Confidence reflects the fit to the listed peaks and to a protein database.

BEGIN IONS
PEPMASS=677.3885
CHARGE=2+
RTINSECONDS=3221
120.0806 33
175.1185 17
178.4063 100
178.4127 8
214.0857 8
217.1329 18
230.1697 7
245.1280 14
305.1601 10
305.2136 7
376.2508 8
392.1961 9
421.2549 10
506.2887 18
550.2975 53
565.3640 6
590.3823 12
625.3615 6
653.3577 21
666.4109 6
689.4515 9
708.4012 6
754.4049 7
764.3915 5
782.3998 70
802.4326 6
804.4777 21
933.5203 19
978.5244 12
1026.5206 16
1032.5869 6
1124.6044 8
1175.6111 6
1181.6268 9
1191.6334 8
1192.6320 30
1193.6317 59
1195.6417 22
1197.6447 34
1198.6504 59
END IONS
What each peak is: {"immonium F": 120.0806, "y1": 175.1185, "y2-NH3": 305.1601, "tag ion": 305.2136, "b1": 376.2508, "y3": 421.2549, "y4": 550.2975, "b3": 590.3823, "b4": 689.4515, "y6": 764.3915, "b5": 804.4777, "b6": 933.5203, "y8": 978.5244, "b7": 1032.5869}
Assignment: (+304.21)-ATLVDEVFR (confidence 99%)
Mods: a TMTpro tag on the N-terminus; Molecular formula: C55[13C]7H101N13[15N]2O18; Monoisotopic mass: 1352.7625 Da; Share of listed intensity explained: 28%; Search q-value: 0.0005; Protein match: Replication protein A 32 kDa subunit (RPA2, P15927); Location: 57-65; Protein's organism: Homo sapiens; Observed mass: 1352.762 Da; Order not fixed by the main ion series: T2-L3

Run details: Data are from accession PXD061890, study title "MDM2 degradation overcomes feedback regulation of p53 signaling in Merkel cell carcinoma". Sample species: Homo sapiens. Proteolysis: trypsin. Fragment spectra were generated by HCD and measured on Orbitrap Fusion Lumos.